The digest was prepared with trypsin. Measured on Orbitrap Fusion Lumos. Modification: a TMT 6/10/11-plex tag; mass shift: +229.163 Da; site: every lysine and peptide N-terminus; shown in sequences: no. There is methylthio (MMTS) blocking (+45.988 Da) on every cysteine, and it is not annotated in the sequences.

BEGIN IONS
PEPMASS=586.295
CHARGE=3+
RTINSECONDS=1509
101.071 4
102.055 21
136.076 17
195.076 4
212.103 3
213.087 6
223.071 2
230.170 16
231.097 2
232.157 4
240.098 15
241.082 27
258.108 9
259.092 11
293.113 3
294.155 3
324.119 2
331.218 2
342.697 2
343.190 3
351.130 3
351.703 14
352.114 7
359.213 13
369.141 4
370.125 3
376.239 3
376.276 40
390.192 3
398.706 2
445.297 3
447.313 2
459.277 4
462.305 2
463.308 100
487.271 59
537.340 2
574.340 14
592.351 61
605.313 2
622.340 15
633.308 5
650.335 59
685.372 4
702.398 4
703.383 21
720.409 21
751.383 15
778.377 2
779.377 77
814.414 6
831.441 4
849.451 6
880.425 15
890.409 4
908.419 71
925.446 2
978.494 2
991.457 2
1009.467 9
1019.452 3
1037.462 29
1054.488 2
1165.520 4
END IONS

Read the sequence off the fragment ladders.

For precursor m/z 586.295 and charge 3+: neutral mass 1755.863 Da.

y ladder, starting at 19.018 for water plus a proton, read from the C-terminus:
y1 376.276: +357.258 = K(+229.16)
y2 463.308: +87.032 = S
y3 592.351: +129.043 = E
y4 720.409: +128.058 = Q
y5 849.451: +129.042 = E
y6 978.494: +129.043 = E
Step from the final y ion to the whole peptide (MH+): 778.38 = a gap that this step does not resolve

Take a proton (1.007) as the start and read the b series from the N-terminus:
b1 359.213: +358.206 = E with the terminal +229.16
b2 487.271: +128.058 = Q
b3 650.335: +163.064 = Y
b4 779.377: +129.042 = E
b5 908.419: +129.042 = E
b6 1037.462: +129.043 = E
b7 1165.520: +128.058 = Q
Last b -> MH+ - H2O (whole peptide): 573.34 = a gap that this step does not resolve

The matched sequence, EQYEEEQESK, has a theoretical mass of 1755.857 Da.

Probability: 99%
Annotation: y2 = 463.308 | b4 = 779.377 | b5 = 908.419 | y3 = 592.351 | b2 = 487.271 | b3 = 650.335 | y1 = 376.276 | b6 = 1037.462 | internal EE-H2O = 241.082 | y4-NH3 = 703.383 | y4 = 720.409 | imm(E) = 102.055 | imm(Y) = 136.076 | whole tag = 230.170 | internal EQ-H2O = 240.098 | a3 = 622.340 | a4 = 751.383 | a5 = 880.425 | y4-H2O²⁺ = 351.703 | y3-H2O = 574.340 | b1 = 359.213 | internal EE = 259.092 | internal EQ = 258.108 | a6 = 1009.467 | y5 = 849.451 | b3-NH3 = 633.308 | y2²⁺ = 232.157 | a2 = 459.277 | y4-H2O = 702.398 | imm(Q) = 101.071 | b7 = 1165.520 | y5-H2O = 831.441 | b5-H2O = 890.409 | internal YE = 293.113 | b6-H2O = 1019.452 | y2-H2O = 445.297 | internal EE-CO = 231.097 | y6 = 978.494 | a1 = 331.218